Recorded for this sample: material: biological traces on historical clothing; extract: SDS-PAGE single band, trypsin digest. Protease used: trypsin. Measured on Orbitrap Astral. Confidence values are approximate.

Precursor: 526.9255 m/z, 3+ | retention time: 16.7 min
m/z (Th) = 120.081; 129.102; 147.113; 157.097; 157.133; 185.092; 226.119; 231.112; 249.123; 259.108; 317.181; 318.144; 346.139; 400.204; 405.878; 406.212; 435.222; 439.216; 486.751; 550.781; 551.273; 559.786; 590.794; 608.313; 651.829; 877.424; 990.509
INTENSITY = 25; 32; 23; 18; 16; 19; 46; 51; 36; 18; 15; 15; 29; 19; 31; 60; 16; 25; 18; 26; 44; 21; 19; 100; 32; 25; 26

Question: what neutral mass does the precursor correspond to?
In daltons, 1577.755, from (m/z − 1.00728) × 3.

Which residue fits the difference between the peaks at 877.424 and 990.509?
The distance between the peaks is 113.085, which fits the residue mass of leucine or isoleucine (L/I), 113.084.

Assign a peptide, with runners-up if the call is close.
  EFSPQLDETQKEK, very high

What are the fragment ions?
y1 (147.113); y5++ (317.181); y7 (877.424); y7++ (439.216); y8 (990.509); y9++ (559.786); y10++ (608.313); y10+++ (405.878); y11++ (651.829); y1-H2O (129.102); y8-H2O++ (486.751); y9-H2O++ (550.781); y9-NH3++ (551.273); b2-H2O (259.108); b3-H2O (346.139); a2 (249.123); int SP-CO (157.097); int SP (185.092); int PQ (226.119); imm F (120.081)